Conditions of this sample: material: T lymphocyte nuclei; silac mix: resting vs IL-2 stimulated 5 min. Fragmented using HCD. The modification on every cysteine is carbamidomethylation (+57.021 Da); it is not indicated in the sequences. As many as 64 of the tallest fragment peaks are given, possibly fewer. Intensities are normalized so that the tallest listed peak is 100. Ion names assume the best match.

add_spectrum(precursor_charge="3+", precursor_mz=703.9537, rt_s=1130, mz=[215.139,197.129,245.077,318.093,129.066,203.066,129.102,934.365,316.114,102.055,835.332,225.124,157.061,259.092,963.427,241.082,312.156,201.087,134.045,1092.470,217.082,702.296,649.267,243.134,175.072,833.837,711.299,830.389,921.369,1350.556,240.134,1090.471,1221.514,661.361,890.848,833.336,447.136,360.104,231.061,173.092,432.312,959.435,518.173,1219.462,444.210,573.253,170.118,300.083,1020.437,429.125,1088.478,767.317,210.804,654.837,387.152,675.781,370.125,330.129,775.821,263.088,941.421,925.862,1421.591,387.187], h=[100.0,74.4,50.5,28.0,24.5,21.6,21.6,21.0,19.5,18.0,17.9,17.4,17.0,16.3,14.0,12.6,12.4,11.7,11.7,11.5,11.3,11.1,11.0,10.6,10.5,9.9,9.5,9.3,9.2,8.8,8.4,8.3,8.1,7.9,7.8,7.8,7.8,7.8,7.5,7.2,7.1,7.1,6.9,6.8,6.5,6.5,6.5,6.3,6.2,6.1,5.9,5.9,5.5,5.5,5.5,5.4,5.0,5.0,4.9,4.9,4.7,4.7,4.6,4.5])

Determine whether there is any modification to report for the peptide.
Negative.

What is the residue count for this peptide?
Residue count: 18.

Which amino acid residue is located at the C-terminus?
D, aspartate.

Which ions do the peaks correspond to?
y1: 134.045
y2: 263.088
y5: 649.267
y7: 835.332
y8: 963.427
y9: 1092.470
y10: 1221.514
y11: 1350.556
y11^2+: 675.781
y12: 1421.591
y12^2+: 711.299
y13^2+: 775.821
y14^2+: 833.336
y15^2+: 890.848
y16^2+: 934.365
b2: 243.134
y2-H2O: 245.077
y12-H2O^2+: 702.296
b2-H2O: 225.124
b3-H2O: 312.156
a1: 102.055
a2: 215.139
internal EA-CO: 173.092
internal SD-CO: 175.072
internal EA: 201.087
internal SD: 203.066
internal DD: 231.061
internal EE-H2O: 241.082
internal EE: 259.092
internal SDD-H2O: 300.083
internal DEA: 316.114
internal SDD: 318.093
internal EAE: 330.129
internal DDE: 360.104
internal EEK: 387.187
internal EEKG: 444.210
internal SDDE: 447.136
y14^2+ iso1: 833.837

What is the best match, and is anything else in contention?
{"EISDDEAEEEKGEKEEED": "99%"}